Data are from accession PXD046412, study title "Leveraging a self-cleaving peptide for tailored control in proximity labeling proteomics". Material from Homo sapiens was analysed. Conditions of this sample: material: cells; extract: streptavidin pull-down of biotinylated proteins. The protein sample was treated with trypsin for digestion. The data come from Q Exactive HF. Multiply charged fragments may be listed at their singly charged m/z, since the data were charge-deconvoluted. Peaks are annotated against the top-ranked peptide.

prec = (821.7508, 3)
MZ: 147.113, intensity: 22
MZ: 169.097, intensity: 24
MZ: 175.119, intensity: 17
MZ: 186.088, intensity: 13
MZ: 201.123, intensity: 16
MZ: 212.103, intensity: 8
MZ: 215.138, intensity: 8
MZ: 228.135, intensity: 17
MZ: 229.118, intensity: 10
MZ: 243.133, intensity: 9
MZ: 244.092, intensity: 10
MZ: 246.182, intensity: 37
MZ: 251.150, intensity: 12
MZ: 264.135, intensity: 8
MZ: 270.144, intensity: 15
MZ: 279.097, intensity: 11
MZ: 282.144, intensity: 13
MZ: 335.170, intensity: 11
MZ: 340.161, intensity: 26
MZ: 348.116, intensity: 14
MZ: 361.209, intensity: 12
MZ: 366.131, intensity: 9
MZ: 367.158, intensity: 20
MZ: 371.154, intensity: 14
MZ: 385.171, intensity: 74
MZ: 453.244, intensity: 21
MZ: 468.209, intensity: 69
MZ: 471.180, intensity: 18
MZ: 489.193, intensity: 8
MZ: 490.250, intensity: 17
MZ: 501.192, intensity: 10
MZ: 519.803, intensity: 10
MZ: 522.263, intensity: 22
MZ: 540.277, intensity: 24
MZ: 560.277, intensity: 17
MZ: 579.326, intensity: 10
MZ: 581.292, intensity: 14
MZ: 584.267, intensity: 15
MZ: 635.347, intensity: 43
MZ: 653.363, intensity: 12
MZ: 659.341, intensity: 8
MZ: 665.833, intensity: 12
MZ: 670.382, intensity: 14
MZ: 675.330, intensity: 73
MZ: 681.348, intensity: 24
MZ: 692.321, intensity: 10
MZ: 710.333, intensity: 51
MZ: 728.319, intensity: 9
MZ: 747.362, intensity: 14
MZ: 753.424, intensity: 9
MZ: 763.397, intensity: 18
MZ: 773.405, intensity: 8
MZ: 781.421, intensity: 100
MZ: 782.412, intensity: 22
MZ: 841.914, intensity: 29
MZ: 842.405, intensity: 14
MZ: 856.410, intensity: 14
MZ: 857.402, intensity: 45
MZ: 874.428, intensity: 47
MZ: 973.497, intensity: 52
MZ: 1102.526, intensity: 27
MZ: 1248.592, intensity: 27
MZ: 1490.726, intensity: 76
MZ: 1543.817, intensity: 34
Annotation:
y1	147.11
y2	246.18
y3	361.21
y4	490.25
y6	675.33
y8	874.43
y9	973.50
y10	1102.53
y12^2	665.83
y16^2	841.91
b3	340.16
b4	453.24
b5	540.28
b6	653.36
b7	781.42
b13^2	681.35
b14	1490.73
y8-18	856.41
y8-17	857.40
b5-18	522.26
b6-18	635.35
b7-18	763.40
a7	753.42
internal-GQ	186.09
internal-LS	201.12
internal-LE-28	215.14
internal-VQ	228.14
internal-DL	229.12
internal-LE	243.13
internal-HL	251.15
internal-PPS-18	264.14
internal-PPS	282.14
internal-PSAD	371.15
internal-PPSAD	468.21
internal-PPSADL	581.29
Best candidate: TTHLSIQPPSADLEVQAGQEDVK
Probability correct: 99%
Alternatives: none
Molecular formula: C105H171N29O39; Error: +0.7 ppm; Backbone bonds with an ion: 14 of 22; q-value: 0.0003; From protein: Protein AHNAK2 (AHNAK2, Q8IVF2); Location: 4343-4365; Taxon: Homo sapiens